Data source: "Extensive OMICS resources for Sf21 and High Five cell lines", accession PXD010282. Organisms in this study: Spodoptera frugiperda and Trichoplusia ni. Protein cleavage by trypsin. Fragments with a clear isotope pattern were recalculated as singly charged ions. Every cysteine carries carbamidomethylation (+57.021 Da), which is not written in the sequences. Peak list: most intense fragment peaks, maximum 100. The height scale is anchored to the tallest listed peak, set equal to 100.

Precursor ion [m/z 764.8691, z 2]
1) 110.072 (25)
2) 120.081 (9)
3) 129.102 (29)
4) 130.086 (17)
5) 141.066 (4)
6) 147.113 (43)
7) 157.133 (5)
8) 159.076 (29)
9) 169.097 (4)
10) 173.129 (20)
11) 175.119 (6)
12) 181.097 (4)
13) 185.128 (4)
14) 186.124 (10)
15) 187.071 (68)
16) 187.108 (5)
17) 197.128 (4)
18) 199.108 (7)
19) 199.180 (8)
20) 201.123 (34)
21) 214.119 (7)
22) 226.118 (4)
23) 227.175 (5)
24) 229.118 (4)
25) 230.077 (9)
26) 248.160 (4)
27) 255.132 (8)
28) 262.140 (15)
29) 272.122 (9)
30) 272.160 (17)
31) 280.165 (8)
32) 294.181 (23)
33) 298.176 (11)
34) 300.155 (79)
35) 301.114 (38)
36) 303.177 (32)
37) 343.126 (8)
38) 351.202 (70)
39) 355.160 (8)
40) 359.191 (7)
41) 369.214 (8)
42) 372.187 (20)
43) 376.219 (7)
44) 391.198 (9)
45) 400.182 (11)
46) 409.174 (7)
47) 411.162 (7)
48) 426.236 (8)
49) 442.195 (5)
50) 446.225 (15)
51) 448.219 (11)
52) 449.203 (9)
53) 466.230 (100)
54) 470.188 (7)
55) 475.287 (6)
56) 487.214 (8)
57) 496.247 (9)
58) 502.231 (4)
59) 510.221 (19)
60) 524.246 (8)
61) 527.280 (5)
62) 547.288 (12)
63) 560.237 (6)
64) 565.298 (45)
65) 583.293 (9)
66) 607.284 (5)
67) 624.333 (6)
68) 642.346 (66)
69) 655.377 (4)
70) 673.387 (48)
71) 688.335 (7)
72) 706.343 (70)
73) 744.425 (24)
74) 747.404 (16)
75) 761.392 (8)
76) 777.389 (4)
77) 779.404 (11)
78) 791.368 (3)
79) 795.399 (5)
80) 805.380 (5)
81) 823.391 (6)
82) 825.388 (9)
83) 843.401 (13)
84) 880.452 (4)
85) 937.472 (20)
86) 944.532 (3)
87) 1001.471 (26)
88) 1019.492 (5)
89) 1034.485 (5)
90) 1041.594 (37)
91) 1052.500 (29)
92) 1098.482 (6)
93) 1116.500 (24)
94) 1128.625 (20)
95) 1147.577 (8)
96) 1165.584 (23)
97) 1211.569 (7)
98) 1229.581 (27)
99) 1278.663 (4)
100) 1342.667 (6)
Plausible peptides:
1) DAILDGTHPVTM[+15.9949]DK - secure
Matched intensity: 47%
Bonds covered: 10 of 13
Precursor neutral mass: 1527.724 Da
Labelled peaks:
mz,ion
147.113,y1
262.140,y2
409.174,y3
510.221,y4
706.343,y6
843.401,y7
1001.471,y9
1116.500,y10
1229.581,y11
1342.667,y12
187.071,b2
300.155,b3
823.391,b8
129.102,y1-H2O
130.086,y1-NH3
446.225,y4-CH4SO
642.346,y6-CH4SO
688.335,y6-H2O
779.404,y7-CH4SO
825.388,y7-H2O
880.452,y8-CH4SO
937.472,y9-CH4SO
1052.500,y10-CH4SO
1098.482,y10-H2O
1165.584,y11-CH4SO
1211.569,y11-H2O
1278.663,y12-CH4SO
805.380,b8-H2O
159.076,a2
272.160,a3
795.399,a8
280.165,int PVT-H2O
298.176,int PVT
411.162,int DGTH
560.237,int PVTM[+15.9949]D
110.072,H immonium